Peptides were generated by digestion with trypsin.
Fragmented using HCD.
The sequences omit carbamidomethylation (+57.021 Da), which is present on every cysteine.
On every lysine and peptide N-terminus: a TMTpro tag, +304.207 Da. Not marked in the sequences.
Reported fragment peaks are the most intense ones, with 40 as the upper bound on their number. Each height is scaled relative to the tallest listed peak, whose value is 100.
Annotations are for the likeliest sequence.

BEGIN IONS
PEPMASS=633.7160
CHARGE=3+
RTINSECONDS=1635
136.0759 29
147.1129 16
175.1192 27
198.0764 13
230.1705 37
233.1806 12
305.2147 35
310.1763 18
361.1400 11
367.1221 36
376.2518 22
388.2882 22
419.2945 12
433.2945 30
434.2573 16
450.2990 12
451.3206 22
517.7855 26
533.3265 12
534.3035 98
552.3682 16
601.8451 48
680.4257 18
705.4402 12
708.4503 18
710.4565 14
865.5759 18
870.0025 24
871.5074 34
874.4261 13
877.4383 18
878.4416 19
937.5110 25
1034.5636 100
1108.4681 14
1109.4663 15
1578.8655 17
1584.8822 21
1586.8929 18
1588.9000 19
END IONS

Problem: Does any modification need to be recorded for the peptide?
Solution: None to report.

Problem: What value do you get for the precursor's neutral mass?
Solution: 1898.126 Da, obtained as 3 × (m/z − 1.00728).

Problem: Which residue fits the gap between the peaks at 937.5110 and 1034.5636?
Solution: The residue matching the gap of 97.0526 is proline (P), residue mass 97.0528.

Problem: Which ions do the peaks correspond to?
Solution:
451.3206 → y1 +K
552.3682 → y2 +T
680.4257 → y4 +GA
937.5110 → y6 +PC
1034.5636 → y7 +P
517.7855 → y7^2+
376.2518 → b1 +A
865.5759 → b3 +GK
433.2945 → b3^2+
601.8451 → b6-NH3^2+
305.2147 → whole tag

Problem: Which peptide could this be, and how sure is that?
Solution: AGKPPCGATK (prob. 99%)

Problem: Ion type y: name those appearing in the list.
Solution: y1, y2, y4, y6 and y7.